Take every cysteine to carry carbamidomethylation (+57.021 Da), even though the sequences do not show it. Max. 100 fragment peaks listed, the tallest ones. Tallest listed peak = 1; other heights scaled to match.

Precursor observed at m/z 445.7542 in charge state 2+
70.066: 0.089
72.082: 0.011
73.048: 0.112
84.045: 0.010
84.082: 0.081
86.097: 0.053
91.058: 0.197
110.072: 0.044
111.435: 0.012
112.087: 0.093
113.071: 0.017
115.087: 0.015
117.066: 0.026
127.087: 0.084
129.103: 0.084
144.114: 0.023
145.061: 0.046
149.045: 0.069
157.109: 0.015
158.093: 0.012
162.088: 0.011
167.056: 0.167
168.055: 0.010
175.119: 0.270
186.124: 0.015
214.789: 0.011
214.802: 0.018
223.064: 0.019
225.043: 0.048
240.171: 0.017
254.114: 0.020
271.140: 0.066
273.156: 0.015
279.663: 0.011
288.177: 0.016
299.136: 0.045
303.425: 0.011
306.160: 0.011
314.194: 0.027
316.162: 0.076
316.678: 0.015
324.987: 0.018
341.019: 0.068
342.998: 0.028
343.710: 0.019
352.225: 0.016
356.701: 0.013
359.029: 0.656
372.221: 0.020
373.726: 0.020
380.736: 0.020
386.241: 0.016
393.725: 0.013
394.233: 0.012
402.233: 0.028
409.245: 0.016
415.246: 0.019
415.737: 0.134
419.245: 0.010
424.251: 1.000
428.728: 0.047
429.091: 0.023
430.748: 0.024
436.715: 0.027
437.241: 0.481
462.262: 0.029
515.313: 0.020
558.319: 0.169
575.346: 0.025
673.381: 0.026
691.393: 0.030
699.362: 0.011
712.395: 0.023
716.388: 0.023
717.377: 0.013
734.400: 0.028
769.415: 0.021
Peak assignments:
86.097	L/I immonium
112.087	R-NH3 immonium
117.066	a2
145.061	b2
157.109	y1-H2O
158.093	y1-NH3
175.119	y1
279.663	y4-NH3++
288.177	y4++
299.136	b3-NH3
314.194	y2-NH3
316.162	b3
373.726	y5++
393.725	y6-NH3++
402.233	y6++
437.241	prec-NH3++
462.262	y3
558.319	y4-NH3
575.346	y4
699.362	b6-NH3
716.388	b6
Peptide candidates:
1) SGK[+43.0058]IMRR (confidence 55%)
2) [+43.0058]-SGKIMRR (confidence 35%)
Protein: Acetate--CoA ligase (acsA, A0A0S4KXB3) | Precursor neutral mass: 889.494 Da

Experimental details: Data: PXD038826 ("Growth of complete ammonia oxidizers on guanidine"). Origin (species): Candidatus Nitrospira inopinata. The proteins underwent trypsin digestion. Peptides were fragmented with HCD and the spectra were recorded on Q Exactive HF.